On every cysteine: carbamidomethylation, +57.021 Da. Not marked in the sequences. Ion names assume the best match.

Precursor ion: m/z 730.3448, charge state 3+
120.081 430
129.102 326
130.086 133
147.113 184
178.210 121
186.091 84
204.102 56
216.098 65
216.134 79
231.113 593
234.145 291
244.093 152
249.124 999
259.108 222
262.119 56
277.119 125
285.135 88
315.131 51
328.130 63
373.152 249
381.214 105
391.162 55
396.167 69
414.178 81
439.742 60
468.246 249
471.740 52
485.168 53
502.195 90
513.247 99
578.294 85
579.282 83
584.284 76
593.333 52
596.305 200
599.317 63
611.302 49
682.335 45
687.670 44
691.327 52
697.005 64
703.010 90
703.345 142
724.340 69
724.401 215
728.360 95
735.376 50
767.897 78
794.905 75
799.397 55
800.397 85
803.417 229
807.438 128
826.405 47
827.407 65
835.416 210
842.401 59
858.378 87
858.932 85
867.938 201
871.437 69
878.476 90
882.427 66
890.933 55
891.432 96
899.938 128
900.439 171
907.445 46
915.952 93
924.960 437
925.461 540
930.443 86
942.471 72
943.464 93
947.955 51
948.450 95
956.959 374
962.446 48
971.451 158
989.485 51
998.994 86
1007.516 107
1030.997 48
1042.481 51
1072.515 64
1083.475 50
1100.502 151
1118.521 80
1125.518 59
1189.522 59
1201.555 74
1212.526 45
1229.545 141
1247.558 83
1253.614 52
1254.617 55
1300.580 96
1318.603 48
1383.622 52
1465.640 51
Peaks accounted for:
- y1 +K, 147.113
- y2 +S, 234.145
- y3 +F, 381.214
- y4 +S, 468.246
- y5 +Q, 596.305
- y6 +K, 724.401
- y7 +M[+15.9949], 871.437
- y8 +A, 942.471
- y8++, 471.740
- y12++, 735.376
- y14++ +AE, 835.416
- y15++ +E, 899.938
- y16++ +N, 956.959
- b2 +EF, 277.119
- b3 +N, 391.162
- b9, 1118.521
- b10 +E, 1247.558
- b11 +A, 1318.603
- b12 +M[+15.9949], 1465.640
- y1-H2O, 129.102
- y1-NH3, 130.086
- y2-H2O, 216.134
- y5-H2O, 578.294
- y5-NH3, 579.282
- y7-CH4SO, 807.438
- y8-CH4SO, 878.476
- y8-CH4SO++, 439.742
- y9-CH4SO, 1007.516
- y14-CH4SO++, 803.417
- y14-H2O++, 826.405
- y15-CH4SO++, 867.938
- y15-H2O++, 890.933
- y15-NH3++, 891.432
- y16-CH4SO++, 924.960
- y16-H2O++, 947.955
- y16-NH3++, 948.450
- b2-H2O, 259.108
- b3-H2O, 373.152
- b4-H2O, 502.195
- b7-H2O, 858.378
- b8-H2O, 971.451
- b9-H2O, 1100.502
- b10-H2O, 1229.545
- b11-H2O, 1300.580
- a2, 249.124
- precursor-H2O+++, 724.340
- int. QS, 216.098
- int. NE, 244.093
- int. FN, 262.119
- int. NEA, 315.131
- imm F, 120.081
- y15++ isotope, 900.439
- y16-CH4SO++ isotope, 925.461
Putative IDs:
#1 EFNEAERLEEAM[+15.9949]KQSFSK (0.99)
Error: +0.9 ppm; Share of listed intensity explained: 70%; Bonds covered: 13 of 17; Observed mass: 2188.013 Da; Order not shown by the fragments: E1-F2, A5-E6, R7-E9

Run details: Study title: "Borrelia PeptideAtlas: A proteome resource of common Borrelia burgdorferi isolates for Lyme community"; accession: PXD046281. Sampled organism(s): Borreliella burgdorferi. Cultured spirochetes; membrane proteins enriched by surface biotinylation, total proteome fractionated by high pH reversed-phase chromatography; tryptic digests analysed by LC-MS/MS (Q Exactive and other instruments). The sample: run type: fraction series; strain: B31-5A4; extract: total proteome, high pH reversed-phase fractionation; fraction: fraction 1.